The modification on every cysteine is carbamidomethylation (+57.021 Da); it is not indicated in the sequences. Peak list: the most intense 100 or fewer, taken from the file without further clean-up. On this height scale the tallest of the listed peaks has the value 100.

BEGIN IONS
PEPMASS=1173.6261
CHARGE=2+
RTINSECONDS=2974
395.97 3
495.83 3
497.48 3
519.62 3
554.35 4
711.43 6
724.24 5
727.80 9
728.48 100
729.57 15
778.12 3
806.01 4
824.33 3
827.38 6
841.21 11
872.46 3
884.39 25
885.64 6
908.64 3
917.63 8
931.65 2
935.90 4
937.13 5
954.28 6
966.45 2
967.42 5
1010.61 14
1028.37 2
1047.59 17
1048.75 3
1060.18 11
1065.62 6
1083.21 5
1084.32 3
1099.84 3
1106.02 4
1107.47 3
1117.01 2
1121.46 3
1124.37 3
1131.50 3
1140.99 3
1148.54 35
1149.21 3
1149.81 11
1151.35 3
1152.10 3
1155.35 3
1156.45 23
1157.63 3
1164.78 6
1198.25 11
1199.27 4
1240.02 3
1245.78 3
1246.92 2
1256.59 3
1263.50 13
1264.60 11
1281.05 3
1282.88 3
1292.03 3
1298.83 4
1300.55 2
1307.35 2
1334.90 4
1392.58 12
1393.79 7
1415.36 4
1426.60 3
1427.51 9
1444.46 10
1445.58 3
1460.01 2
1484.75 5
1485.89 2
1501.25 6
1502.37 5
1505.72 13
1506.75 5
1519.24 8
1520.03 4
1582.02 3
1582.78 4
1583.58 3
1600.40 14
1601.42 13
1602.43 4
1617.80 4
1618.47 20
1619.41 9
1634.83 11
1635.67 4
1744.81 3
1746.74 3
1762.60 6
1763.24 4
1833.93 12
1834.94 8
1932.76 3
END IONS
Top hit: NLVSVAQEIEDTYGVPITNKR, 99%
Modified residues: none
Monoisotopic mass: 2345.2227 Da
Share of listed intensity explained: 57%
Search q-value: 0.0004
Source protein: UPF0210 protein C8U37_111108 (C8U37_111108, A0A2T5IJL5)
Location: 55-75
Organism: Trichococcus patagoniensis
Labelled peaks:
395.97: b4-H2O
728.48: y6
729.57: y6 M+1
824.33: b8-NH3
827.38: y7
841.21: b8
884.39: y8
917.63: y16^2
954.28: b9
1010.61: y18^2
1047.59: y9
1048.75: y9 M+1
1060.18: y19^2
1131.50: y10-NH3
1148.54: y10
1198.25: b11
1199.27: b11 M+1
1263.50: y11
1264.60: y11 M+1
1392.58: y12
1444.46: b13-H2O
1505.72: y13
1506.75: y13 M+1
1618.47: b15
1619.41: b15 M+1
1634.83: y14
1635.67: y14 M+1
1744.81: y15-H2O
1833.93: y16
1834.94: y16 M+1
1932.76: y17

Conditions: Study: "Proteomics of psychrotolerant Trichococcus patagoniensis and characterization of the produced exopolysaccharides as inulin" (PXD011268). Sample from Trichococcus patagoniensis. Conditions of this sample: strain: DSM 18806T; material: cells; treatment: growth at 30 °C; extract: French press lysate, in-gel tryptic digest; fraction: gel slice b. Digestion protease: trypsin. The spectra come from LTQ Orbitrap, and fragmentation was by CID. The fragment scans are low resolution (about ±0.5 m/z).